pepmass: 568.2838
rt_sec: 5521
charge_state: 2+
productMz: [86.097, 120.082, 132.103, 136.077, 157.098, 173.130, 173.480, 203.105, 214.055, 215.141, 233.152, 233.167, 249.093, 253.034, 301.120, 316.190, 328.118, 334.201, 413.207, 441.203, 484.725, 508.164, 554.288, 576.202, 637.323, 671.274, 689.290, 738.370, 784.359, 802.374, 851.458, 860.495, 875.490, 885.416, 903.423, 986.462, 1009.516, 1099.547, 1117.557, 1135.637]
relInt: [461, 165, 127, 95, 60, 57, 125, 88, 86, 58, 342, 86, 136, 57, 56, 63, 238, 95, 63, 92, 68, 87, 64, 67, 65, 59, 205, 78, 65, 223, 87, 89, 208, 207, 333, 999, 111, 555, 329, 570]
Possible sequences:
* TM[Oxidation]PDDLLTTL | 99%
Theoretical neutral mass: 1134.5478 Da
Mass error: +4.6 ppm
Explained intensity: 57%
Cleavages seen: 6 of 9
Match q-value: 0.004
Observed mass: 1134.553 Da
Stretches of unproven order: T1-M2, P3-D5
What each peak is: 986.462 [b_9-H2O]; 86.097 [immonium L/I]; 233.152 [y_2]; 903.423 [b_8]; 328.118 [int PDD]; 802.374 [b_7]; 885.416 [b_8-H2O]; 689.290 [b_6]; 249.093 [b_2]; 132.103 [y_1]; 334.201 [y_3]; 441.203 [int PDDL]; 203.105 [int TT]; 738.370 [b_7-CH4SO]; 576.202 [b_5]; 784.359 [b_7-H2O]; 554.288 [int PDDLL]; 316.190 [y_3-H2O]; 671.274 [b_6-H2O]; 215.141 [y_2-H2O]

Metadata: Sample from Homo sapiens. The experiment did not involve protease digestion of the sample. The mass spectrometer used for acquisition was Orbitrap Fusion.